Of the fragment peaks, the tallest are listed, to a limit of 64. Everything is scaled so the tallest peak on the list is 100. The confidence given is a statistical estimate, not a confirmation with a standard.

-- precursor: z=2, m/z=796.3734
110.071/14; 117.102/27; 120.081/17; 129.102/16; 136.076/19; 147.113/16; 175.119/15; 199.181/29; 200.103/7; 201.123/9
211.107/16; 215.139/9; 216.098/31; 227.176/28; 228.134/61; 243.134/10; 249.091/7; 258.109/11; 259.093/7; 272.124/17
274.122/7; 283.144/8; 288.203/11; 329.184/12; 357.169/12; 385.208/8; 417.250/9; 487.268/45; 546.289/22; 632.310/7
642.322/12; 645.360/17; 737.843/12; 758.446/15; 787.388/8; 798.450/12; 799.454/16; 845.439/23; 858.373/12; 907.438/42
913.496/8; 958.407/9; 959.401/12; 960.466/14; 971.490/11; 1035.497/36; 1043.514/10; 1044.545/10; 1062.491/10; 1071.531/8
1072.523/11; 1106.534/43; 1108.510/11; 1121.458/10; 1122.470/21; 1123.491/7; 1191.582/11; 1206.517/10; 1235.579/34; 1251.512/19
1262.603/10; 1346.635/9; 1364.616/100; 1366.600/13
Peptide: VQEEAQC[+45.9877]LVEELR
Confidence: high
Competing matches: none in contention
Modified residues: methylthio (MMTS) blocking on C7; Calculated mass: 1590.7382 Da; Explained intensity: 44%; Backbone bonds with an ion: 11 of 12; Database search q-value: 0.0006; Order not shown by the fragments: V1-Q2
Ions assigned: {"y1": 175.119, "int AQ": 200.103, "b2-NH3": 211.107, "int EL-CO": 215.139, "b2": 228.134, "int EL": 243.134, "int QE": 258.109, "int EE": 259.093, "y2": 288.203, "a3": 329.184, "y3": 417.250, "y4": 546.289, "y5": 645.360, "y12-H2O(2+)": 737.843, "y6": 758.446, "y7": 907.438, "y8": 1035.497, "y9": 1106.534, "y10": 1235.579, "y11": 1364.616}

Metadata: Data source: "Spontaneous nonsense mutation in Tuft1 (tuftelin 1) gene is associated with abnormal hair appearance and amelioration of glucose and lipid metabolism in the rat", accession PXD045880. The sample derives from Rattus norvegicus. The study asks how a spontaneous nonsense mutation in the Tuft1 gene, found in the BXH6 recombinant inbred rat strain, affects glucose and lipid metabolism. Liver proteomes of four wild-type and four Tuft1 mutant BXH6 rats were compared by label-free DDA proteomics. Experimental condition: strain: BXH6 recombinant inbred; material: liver; genotype: wild type. Enzyme used for proteolysis: trypsin. Peptides were fragmented with HCD and the spectra were recorded on Orbitrap Exploris 480.